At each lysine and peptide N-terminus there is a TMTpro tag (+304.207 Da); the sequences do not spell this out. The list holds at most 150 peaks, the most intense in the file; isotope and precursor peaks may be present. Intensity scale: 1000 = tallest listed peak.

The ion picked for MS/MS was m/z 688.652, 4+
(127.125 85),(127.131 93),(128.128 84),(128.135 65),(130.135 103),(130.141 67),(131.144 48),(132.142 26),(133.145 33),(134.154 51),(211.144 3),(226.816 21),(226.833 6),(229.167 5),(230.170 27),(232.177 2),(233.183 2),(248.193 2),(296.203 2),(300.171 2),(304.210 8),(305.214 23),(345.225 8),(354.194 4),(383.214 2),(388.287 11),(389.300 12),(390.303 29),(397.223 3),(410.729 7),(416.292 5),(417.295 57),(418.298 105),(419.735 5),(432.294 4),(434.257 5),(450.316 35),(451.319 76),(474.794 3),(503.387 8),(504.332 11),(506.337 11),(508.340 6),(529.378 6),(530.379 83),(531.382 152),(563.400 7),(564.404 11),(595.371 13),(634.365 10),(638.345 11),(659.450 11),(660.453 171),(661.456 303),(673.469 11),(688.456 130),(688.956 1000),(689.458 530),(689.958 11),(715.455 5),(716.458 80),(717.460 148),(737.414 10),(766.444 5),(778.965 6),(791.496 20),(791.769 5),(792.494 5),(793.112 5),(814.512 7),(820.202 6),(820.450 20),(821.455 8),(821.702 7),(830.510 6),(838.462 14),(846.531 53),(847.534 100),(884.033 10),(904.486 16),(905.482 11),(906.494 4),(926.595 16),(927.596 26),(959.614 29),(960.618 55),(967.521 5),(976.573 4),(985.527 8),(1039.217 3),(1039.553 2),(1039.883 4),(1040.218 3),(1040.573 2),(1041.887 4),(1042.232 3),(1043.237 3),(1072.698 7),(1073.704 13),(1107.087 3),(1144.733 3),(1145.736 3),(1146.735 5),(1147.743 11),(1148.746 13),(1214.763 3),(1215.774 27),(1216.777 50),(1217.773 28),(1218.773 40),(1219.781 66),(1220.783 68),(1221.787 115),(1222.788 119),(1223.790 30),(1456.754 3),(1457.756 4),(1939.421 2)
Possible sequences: {"EFGVTFPLFDKAPVSGK": 0.90}
Modifications: only the fixed ones | Chemical formula: C112[13C]21H206N22[15N]6O33 | Calculated monoisotopic mass: 2750.5829 Da | Share of listed intensity explained: 18% | Backbone bonds with an ion: 11 of 16 | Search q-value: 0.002 | From protein: Glutathione peroxidase (bsaA, Q6MLR0) | Location: 139-155 | Neutral mass: 2750.579 Da
Marked peaks: reporter at 130.135 | reporter at 127.131 | reporter at 127.125 | reporter at 128.128 | y1 at 451.319 | reporter at 130.141 | reporter at 128.135 | reporter at 134.154 | reporter at 131.144 | reporter at 133.145 | reporter at 132.142 | intact tag at 305.214 | b5-18 at 820.450 | y5 at 791.496 | b5 at 838.462 | y3 at 595.371 | b3 at 638.345 | b4 at 737.414 | y11^2 at 884.033 | b5-18 iso1 at 821.455 | b6 at 985.527 | y2 at 508.340 | y9^2 at 778.965 | b1 at 434.257 | b6-18 at 967.521 | y5 iso1 at 792.494 | b10 at 1457.756

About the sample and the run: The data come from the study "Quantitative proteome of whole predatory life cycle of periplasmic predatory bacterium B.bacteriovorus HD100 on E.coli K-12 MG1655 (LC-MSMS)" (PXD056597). The sample comes from Bdellovibrio bacteriovorus HD100. Cell pellets boiled in SDS/DTT, SP3 cleanup, trypsin digestion, TMTpro 18-plex labelling with pooled reference, high-pH reversed-phase prefractionation into 9 pools, nano-LC C18 DDA on Orbitrap with HCD. Experimental condition: strain: HD100 and K-12 MG1655; material: cell pellet; genotype: wild type; medium: Ca/HEPES buffer. Digestion was done with trypsin. Instrument = Orbitrap Fusion Lumos.